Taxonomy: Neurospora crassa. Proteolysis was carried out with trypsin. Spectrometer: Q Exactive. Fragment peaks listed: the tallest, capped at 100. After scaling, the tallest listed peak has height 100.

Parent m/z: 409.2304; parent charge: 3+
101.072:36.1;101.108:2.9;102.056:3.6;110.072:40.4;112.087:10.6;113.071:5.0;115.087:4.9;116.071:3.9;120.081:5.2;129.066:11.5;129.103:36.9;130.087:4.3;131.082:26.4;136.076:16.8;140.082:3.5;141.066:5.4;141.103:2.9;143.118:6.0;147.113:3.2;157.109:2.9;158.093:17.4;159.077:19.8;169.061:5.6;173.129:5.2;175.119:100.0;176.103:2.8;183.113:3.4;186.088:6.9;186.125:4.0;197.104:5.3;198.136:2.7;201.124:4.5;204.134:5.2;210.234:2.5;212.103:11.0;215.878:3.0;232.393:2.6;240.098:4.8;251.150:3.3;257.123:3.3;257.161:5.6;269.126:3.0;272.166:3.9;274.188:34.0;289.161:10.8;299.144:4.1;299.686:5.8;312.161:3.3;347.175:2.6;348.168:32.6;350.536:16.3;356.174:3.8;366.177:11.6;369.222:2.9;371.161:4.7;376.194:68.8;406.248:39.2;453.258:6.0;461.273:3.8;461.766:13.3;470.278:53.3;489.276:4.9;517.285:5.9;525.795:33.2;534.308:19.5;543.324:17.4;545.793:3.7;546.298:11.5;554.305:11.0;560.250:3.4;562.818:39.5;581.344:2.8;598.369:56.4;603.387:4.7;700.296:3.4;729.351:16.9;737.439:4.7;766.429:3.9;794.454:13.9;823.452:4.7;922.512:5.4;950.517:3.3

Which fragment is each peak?
m/z 175.12: y1 +R
m/z 274.19: y2 +V
m/z 598.37: y5 +PNI
m/z 299.69: y5 2+
m/z 406.25: y7 2+ +GR
m/z 470.28: y8 2+ +Q
m/z 534.31: y9 2+ +Q
m/z 562.82: y10 2+ +G
m/z 159.08: b2 +TG
m/z 157.11: y1-H2O
m/z 158.09: y1-NH3
m/z 257.16: y2-NH3
m/z 581.34: y5-NH3
m/z 737.44: y6-NH3
m/z 369.22: y6-NH3 2+
m/z 794.45: y7-NH3
m/z 922.51: y8-NH3
m/z 461.77: y8-NH3 2+
m/z 525.80: y9-NH3 2+
m/z 554.31: y10-NH3 2+
m/z 141.07: b2-H2O
m/z 269.13: b3-H2O
m/z 517.29: b10-H2O 2+
m/z 131.08: a2
m/z 186.09: internal GQ
m/z 212.10: internal PN
m/z 257.12: internal QQ
m/z 101.07: immonium Q
m/z 112.09: immonium R-NH3

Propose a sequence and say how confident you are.
1. TGQQGRPNIVR | 99%

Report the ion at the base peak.
That's y1 at m/z 175.119, in other words the last residue (R), charge 1+.

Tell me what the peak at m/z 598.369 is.
The peak at m/z 598.369 is assigned to y5, which represents the last 5 residues (PNIVR), charge 1+.

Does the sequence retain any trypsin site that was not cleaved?
Zero missed sites.

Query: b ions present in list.
b2.